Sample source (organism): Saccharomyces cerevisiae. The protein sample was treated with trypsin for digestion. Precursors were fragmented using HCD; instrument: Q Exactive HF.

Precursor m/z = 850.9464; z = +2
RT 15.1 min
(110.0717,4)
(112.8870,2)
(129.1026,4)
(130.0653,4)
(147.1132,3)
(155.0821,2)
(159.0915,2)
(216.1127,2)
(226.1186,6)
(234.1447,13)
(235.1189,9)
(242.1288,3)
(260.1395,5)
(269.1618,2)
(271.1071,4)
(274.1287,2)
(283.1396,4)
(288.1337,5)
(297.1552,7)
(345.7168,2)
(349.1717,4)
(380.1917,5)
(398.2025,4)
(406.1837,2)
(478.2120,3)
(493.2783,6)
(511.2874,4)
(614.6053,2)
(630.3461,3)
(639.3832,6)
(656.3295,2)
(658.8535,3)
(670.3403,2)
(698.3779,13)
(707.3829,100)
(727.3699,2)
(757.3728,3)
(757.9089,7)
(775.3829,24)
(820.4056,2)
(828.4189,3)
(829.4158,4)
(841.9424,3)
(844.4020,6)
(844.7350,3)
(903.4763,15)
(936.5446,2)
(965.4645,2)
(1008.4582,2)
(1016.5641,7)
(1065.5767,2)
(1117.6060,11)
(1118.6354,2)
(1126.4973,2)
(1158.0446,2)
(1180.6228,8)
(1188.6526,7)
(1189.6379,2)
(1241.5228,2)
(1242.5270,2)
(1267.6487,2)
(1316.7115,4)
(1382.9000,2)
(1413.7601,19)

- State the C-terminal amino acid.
  Lysine, symbol K.

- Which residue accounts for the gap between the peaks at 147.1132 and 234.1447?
  They sit 87.0315 apart, and that matches serine (S) (residue mass 87.0320).

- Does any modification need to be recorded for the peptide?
  No, nothing to report.

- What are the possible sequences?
  WTPGAATIKPTVEDSK
ID confidence: 99%
Next best: none found

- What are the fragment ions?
  * 707.3829 = y14++
* 775.3829 = y7
* 1413.7601 = y14
* 903.4763 = y8
* 698.3779 = y14-H2O++
* 234.1447 = y2
* 1117.6060 = y10
* 1188.6526 = y11
* 1016.5641 = y9
* 297.1552 = int. PGAA
* 757.9089 = y15++
* 226.1186 = int. PGA
* 288.1337 = b2
* 260.1395 = a2
* 398.2025 = int. PGAAT
* 129.1026 = y1-H2O
* 1316.7115 = y13
* 511.2874 = int. PGAATI
* 349.1717 = y3
* 658.8535 = y13++
* 147.1132 = y1
* 478.2120 = y4
* 630.3461 = y12++
* 841.9424 = prec-H2O++
* 757.3728 = y7-H2O
* 155.0821 = int. PG
* 159.0915 = imm W

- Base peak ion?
  At m/z 707.3829: y14++, corresponding to the last 14 residues (PGAATIKPTVEDSK), charge 2+.

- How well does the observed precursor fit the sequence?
  The calculated m/z equals 850.9463; accordingly, the error equals +0.1 ppm.

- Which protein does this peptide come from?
  Peroxiredoxin TSA1 (TSA1, P34760), residues 173 to 188.